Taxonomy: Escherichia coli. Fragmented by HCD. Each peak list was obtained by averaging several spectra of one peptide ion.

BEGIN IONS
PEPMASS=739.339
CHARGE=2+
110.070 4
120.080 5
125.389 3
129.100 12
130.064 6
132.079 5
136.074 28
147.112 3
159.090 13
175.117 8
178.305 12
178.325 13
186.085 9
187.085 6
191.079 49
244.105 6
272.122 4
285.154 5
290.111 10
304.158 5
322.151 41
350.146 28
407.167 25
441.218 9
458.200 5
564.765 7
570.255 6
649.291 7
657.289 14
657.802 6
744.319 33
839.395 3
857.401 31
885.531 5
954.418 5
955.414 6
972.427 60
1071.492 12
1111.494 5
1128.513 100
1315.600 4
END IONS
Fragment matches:
175.117	y1 +R
304.158	y2 +E
441.218	y3 +H
570.255	y4 +E
657.289	y5 +S
744.319	y6 +S
857.401	y7 +L
972.427	y8 +D
1071.492	y9 +V
1128.513	y10 +G
564.765	y10(2+)
657.802	y11(2+) +W
350.146	b2 +YW
407.167	b3 +G
839.395	y7-H2O
954.418	y8-H2O
1111.494	y10-NH3
649.291	y11-NH3(2+)
322.151	a2
244.105	internal WG
272.122	internal GVD
458.200	internal WGVD
110.070	imm H
136.074	imm Y
159.090	imm W
Best candidate: YWGVDLSSEHER (prob. 99%)
Elemental formula: C65H92N18O22 | Bond coverage: 11 of 11 | Protein: Asparagine--tRNA ligase (asnS, P0A8M0) | Residues: 332-343 | Protein's organism: Escherichia coli | Order taken from the database: none